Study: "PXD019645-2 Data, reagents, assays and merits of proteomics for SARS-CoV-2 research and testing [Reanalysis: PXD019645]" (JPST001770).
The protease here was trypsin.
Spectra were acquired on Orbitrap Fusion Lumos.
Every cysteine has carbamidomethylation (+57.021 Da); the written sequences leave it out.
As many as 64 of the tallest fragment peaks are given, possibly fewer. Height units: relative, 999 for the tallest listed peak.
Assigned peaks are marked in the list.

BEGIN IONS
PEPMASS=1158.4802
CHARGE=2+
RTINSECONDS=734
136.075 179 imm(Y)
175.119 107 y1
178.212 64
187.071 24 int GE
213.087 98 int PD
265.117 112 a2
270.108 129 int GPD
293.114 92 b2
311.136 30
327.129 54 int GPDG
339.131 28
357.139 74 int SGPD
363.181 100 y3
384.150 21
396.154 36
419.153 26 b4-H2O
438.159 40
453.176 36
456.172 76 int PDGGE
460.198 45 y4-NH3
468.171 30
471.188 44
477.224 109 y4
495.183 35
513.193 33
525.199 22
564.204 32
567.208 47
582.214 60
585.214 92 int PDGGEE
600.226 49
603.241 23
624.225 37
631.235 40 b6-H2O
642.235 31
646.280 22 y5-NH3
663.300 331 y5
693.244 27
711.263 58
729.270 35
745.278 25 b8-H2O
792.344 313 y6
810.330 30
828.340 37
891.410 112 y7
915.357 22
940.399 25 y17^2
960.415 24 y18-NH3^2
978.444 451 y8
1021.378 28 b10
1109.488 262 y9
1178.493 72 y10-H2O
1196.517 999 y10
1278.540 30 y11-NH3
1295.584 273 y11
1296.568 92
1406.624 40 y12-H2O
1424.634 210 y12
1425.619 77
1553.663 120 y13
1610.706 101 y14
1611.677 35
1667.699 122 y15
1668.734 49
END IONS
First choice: YESGPDGGEEVSMSVEWNGMR
Posterior probability: 0.99
Elemental formula: C96H142N26O37S2; Monoisotopic mass: 2314.9471 Da; Precursor mass error: -0.5 ppm; Share of listed intensity explained: 81%; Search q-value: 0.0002; Order taken from the database: Y1-E2, S3-G4, P5-D6, G19-M20